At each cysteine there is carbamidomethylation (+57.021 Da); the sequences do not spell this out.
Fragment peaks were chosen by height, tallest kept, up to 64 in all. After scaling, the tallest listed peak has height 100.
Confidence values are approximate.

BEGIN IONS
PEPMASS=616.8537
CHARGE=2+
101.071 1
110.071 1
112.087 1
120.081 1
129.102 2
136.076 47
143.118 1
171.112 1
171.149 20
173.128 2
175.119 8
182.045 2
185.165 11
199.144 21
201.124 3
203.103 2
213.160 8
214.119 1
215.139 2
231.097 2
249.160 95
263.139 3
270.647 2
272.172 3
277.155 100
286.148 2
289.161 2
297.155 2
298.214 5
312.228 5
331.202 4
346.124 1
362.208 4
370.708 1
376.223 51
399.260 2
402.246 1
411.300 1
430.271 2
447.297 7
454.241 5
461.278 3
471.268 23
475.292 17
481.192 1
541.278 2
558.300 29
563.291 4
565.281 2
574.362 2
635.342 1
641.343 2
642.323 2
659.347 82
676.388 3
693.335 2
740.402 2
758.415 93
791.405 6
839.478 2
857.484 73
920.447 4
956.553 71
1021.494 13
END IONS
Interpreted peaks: y1 +R (175.119); y5 (471.268); y6 +S (558.300); y7 +T (659.347); y8 +V (758.415); y9 +V (857.484); y10 +V (956.553); b2 +YI (277.155); b3 +V (376.223); b4 +V (475.292); b5 +V (574.362); y3-NH3 (286.148); y5-NH3 (454.241); y6-NH3 (541.278); y6-H2O++ (270.647); y7-H2O (641.343); y7-NH3 (642.323); y8-H2O (740.402); y8-H2O++ (370.708); y9-H2O (839.478); a2 (249.160); a4 (447.297); int VV-CO (171.149); int VT-CO (173.128); int IV-CO (185.165); int VV (199.144); int VT (201.124); int IV (213.160); int PAGA (297.155); int VVV (298.214); int IVV (312.228); int VVVT (399.260); int IVVV (411.300); imm(R-NH3) (112.087); imm(Y) (136.076)
Interpretation: YIVVVTSPAGAR (very high, 99%)
Bonds covered: 7 of 11; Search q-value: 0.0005; Protein: CNP1-like family protein (C7S16_2206, A0AAW9D0C6); Location: 91-102; Neutral mass: 1231.693 Da

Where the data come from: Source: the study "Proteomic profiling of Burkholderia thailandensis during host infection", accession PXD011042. Species listed for the study: Homo sapiens and Burkholderia thailandensis. Sample details: extract: total lysate (input); fraction: gel band 9. The digestion used trypsin. Data acquired on Q Exactive.